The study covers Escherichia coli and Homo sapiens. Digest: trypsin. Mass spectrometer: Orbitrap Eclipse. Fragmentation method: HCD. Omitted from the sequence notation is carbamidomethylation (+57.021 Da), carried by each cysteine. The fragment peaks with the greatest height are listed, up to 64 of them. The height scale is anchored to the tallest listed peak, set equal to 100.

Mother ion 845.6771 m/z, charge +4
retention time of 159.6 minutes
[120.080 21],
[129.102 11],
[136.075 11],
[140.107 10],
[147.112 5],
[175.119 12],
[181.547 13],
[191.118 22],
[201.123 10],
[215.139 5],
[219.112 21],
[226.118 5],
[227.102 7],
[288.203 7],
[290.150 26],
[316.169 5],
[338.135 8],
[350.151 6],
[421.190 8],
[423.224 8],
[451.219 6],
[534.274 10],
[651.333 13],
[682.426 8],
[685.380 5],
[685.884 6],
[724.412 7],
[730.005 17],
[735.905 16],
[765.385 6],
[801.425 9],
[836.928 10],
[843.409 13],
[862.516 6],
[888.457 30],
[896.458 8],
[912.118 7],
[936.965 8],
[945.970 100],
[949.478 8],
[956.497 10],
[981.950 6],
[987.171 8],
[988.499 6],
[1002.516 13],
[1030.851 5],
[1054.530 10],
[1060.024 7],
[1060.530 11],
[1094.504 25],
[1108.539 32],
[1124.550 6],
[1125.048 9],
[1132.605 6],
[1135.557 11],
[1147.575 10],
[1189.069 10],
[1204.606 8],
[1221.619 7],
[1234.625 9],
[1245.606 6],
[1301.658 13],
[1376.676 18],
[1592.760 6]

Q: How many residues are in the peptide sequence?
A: The peptide is 31 residues long.

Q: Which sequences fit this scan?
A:
* AFAMIIDKLEEDIS[+27.9949]SSMTNSTAASRPPVTLR (fairly confident, 85%)

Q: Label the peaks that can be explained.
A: 175.119 [y1], 288.203 [y2], 682.426 [y6], 685.380 [y13^2], 735.905 [y14^2], 801.425 [y15^2], 888.457 [y17^2], 945.970 [y18^2], 1002.516 [y19^2], 1060.024 [y20^2], 1124.550 [y21^2], 1189.069 [y22^2], 1245.606 [y23^2], 949.478 [y26^3], 987.171 [y27^3], 1030.851 [y28^3], 1054.530 [y29^3], 219.112 [b2], 290.150 [b3], 421.190 [b4], 534.274 [b5], 1132.605 [b10], 1376.676 [b12], 936.965 [y18-18^2], 191.118 [a2], 201.123 [int(VT)], 215.139 [int(TL)], 316.169 [int(AMI)], 350.151 [int(FAM)], 120.080 [immonium F], 685.884 [y13^2+i], 1060.530 [y20^2+i], 1125.048 [y21^2+i]

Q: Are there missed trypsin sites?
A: 1, namely after K8.